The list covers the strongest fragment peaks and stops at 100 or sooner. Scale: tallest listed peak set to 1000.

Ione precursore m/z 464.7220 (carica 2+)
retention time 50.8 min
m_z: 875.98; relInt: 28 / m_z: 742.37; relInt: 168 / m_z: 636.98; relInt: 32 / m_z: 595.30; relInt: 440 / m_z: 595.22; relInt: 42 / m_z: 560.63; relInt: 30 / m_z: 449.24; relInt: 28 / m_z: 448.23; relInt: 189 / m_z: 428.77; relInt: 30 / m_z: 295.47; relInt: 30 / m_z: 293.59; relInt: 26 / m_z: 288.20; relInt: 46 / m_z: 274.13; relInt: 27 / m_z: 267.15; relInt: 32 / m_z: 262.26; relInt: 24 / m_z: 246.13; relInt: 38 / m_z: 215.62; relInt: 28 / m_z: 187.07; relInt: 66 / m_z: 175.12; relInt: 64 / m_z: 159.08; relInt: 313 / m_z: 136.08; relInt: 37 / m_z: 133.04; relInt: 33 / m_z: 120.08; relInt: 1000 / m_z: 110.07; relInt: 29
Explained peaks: imm F 120.08; imm C(cam) 133.04; a2 159.08; y1 175.12; b2 187.07; y2 288.20; y3 448.23; y4 595.30; y5 742.37
ID: DAFFC[Carbamidomethyl]LR - 0.99
Modified residues: carbamidomethylation on C5; Elemental formula: C42H61N11O11S; Calculated mass: 927.4273 Da; Precursor error: +2.3 ppm; Observed mass: 927.429 Da; Order taken from the database: D1-A2

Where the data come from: The study's record names Homo sapiens and Mus musculus. Proteins were digested with trypsin. MS/MS fragmentation: HCD.